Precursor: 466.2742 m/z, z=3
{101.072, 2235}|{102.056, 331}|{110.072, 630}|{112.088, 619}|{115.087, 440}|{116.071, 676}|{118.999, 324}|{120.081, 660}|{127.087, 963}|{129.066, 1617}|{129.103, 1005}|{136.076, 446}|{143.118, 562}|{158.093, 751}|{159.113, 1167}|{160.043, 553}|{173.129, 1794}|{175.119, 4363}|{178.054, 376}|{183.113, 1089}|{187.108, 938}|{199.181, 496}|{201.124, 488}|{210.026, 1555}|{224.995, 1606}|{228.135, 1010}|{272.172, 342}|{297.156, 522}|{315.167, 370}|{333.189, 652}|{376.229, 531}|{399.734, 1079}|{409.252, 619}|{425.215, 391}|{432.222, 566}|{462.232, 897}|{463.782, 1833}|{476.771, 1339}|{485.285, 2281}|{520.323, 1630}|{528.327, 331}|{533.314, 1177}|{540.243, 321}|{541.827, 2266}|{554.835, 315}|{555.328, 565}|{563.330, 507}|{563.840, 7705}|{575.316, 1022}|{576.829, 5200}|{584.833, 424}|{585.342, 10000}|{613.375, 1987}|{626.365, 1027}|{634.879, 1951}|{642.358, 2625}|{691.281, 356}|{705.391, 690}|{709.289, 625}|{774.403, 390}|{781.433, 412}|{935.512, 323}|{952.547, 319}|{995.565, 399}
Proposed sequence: GAVSIK[Carbamyl]RPLGAER, strong, 90%
Calculated monoisotopic mass: 1395.7946 Da | Error: +4.4 ppm | Intensity explained: 59% | Cleavages seen: 8 of 12 | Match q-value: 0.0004 | Species: Candidatus Nitrospira | Measured neutral mass: 1395.801 Da | Stretches of unproven order: G1-A2, P8-L9, G10-E12
Annotation: {"y10^2": 585.342, "y10-17^2": 576.829, "y1": 175.119, "y6": 642.358, "y8^2": 485.285, "y9^2": 541.827, "a2": 101.072, "y11^2": 634.879, "internal-SI-28": 173.129, "b2": 129.066, "y8-17^2": 476.771, "y9-17^2": 533.314, "internal-VS-28": 159.113, "internal-SI-18": 183.113, "y7^2": 399.734, "y11-17^2": 626.365, "b3": 228.135, "internal-VS": 187.108, "y1-17": 158.093, "immonium R-17": 112.088, "y4": 432.222, "b4-18": 297.156, "internal-SI": 201.124, "y7-17": 781.433, "b4": 315.167, "immonium E": 102.056, "internal-SIK[Carbamyl]R": 528.327}

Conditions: Source species: Candidatus Nitrospira inopinata. Proteins were subjected to digestion with trypsin. Acquisition: HCD on Q Exactive HF.